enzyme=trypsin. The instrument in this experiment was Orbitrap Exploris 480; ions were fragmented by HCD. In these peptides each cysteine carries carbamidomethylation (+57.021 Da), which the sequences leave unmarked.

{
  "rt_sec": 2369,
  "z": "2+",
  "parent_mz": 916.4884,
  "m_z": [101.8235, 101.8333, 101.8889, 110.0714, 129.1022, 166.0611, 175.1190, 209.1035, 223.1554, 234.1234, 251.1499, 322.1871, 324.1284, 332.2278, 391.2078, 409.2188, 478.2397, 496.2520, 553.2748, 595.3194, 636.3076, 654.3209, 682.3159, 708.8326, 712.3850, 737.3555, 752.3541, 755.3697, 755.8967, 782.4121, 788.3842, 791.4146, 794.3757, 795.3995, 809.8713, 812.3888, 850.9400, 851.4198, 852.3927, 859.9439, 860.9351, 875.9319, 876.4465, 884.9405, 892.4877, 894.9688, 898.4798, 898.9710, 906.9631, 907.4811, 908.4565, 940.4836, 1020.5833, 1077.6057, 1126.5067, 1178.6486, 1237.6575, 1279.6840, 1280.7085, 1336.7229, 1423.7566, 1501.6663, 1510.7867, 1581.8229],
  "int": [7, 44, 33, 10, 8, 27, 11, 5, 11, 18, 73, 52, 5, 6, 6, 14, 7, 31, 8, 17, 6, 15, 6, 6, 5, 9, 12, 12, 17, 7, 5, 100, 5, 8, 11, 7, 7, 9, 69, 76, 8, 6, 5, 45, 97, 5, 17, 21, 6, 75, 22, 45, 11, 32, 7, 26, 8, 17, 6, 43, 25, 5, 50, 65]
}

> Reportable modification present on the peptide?
Negative.

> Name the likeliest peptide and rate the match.
IHASSGTTGKPTVVGYTR
Probability: 99%

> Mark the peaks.
791.4146 y16++
892.4877 y8+
859.9439 y17++
907.4811 precursor-H2O++
251.1499 b2+
1581.8229 y16+
322.1871 b3+
1510.7867 y15+
940.4836 b10+
1336.7229 b14+
1077.6057 y10+
496.2520 b5+
1178.6486 y11+
1423.7566 y14+
755.8967 y15++
595.3194 y5+
654.3209 b7+
409.2188 b4+
755.3697 b8+
223.1554 a2+
175.1190 y1+
1020.5833 y9+
110.0714 immonium H
737.3555 b8-H2O+
1237.6575 b13+
553.2748 b6+
812.3888 b9+
850.9400 y17-H2O++
478.2397 b5-H2O+
782.4121 y16-H2O++
636.3076 b7-H2O+
391.2078 b4-H2O+
209.1035 internal HA
712.3850 y14++
794.3757 b9-H2O+

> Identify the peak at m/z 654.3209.
The peak at m/z 654.3209 comes from b7+, that is, the first 7 residues (IHASSGT), charge 1+.

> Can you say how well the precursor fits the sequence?
The calculated m/z comes out at 916.4867, for an error of +1.9 ppm.